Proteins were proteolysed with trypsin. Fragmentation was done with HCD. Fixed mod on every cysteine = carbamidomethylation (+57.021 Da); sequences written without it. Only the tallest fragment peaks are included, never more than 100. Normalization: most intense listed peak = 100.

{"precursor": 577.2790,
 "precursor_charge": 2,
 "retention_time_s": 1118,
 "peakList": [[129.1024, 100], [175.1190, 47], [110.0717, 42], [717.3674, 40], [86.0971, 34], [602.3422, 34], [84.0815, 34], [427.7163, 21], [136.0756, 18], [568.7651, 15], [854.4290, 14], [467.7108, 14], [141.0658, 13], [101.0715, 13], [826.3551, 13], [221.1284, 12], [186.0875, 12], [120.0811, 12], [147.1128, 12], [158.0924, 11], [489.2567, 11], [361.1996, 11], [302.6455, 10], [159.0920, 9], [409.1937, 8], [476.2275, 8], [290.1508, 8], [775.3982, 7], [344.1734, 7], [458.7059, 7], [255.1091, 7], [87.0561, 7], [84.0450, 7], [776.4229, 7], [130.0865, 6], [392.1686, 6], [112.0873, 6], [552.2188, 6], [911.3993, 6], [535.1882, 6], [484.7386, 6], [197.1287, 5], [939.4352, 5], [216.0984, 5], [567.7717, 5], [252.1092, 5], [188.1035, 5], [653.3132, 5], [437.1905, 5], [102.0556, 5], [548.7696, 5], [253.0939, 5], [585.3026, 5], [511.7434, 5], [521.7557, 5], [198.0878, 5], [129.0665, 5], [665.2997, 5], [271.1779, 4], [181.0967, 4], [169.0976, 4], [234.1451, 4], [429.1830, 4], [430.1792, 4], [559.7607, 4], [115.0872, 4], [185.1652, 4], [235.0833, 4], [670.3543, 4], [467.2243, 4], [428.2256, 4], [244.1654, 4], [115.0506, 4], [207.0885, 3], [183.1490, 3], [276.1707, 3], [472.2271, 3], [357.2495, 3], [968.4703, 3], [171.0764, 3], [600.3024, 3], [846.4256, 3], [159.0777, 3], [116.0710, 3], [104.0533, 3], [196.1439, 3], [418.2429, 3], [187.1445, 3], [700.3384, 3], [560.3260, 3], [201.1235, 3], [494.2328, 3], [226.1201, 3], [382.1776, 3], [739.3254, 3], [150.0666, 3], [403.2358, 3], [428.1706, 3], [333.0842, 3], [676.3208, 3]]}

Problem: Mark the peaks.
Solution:
- Imm-Q-NH3, 84.0450
- Imm-L/I, 86.0971
- a2, 87.0561
- Imm-Q, 101.0715
- Imm-H, 110.0717
- Imm-R-NH3, 112.0873
- b2, 115.0506
- internal GA, 129.0665
- a3, 158.0924
- Imm-W, 159.0920
- y1, 175.1190
- b3, 186.0875
- internal NH, 252.1092
- internal HD, 253.0939
- y2-NH3, 344.1734
- y2, 361.1996
- a5, 409.1937
- y6++, 427.7163
- b5, 437.1905
- y3-NH3, 472.2271
- y7-NH3++, 476.2275
- y7++, 484.7386
- y3, 489.2567
- internal HDLQ, 494.2328
- y8-NH3++, 511.7434
- b6-NH3, 535.1882
- y9++, 548.7696
- b6, 552.2188
- parent-NH3++, 568.7651
- y4, 602.3422
- b7, 665.2997
- y5-NH3, 700.3384
- y5, 717.3674
- y6, 854.4290
- y7, 968.4703

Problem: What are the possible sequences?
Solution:
#1 GGANHDLQWR (near certain)